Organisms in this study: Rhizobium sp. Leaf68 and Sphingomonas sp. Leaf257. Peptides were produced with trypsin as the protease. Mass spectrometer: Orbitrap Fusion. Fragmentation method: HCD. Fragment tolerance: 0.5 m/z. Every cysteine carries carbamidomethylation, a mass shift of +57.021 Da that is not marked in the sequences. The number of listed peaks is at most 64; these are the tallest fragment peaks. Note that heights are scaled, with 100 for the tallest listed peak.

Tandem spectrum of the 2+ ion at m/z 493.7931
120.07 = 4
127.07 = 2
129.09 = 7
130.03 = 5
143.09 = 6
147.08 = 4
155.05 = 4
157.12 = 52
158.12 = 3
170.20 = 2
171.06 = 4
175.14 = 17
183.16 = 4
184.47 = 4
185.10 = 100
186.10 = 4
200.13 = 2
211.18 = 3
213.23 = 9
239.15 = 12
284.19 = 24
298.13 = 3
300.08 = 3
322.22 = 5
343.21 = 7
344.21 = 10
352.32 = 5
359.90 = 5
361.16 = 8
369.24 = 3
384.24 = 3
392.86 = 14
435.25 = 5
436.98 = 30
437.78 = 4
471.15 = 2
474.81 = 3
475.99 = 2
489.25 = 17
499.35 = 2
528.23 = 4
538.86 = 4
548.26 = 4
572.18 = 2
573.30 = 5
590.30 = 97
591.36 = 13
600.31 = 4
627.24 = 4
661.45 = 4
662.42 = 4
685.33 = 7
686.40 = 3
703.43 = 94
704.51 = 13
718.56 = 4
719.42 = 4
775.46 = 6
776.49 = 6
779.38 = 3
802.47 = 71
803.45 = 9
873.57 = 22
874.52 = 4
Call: LAVLTQWR
ID confidence: near certain, 99%
PTMs: none
Intensity explained: 73%
Backbone bonds with an ion: 7 of 7
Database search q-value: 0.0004
Annotated peaks: 185.10 b(2); 590.30 y(4); 703.43 y(5); 802.47 y(6); 157.12 a(2) or y(1)-H2O; 284.19 b(3); 873.57 y(7); 175.14 y(1); 489.25 y(3); 392.86 y(6)-H2O^2; 704.51 y(5) isotope; 591.36 y(4) isotope; 344.21 y(2)-NH3; 803.45 y(6) isotope; 361.16 y(2); 685.33 y(5)-H2O; 573.30 y(4)-NH3; 874.52 y(7) isotope; 369.24 a(4)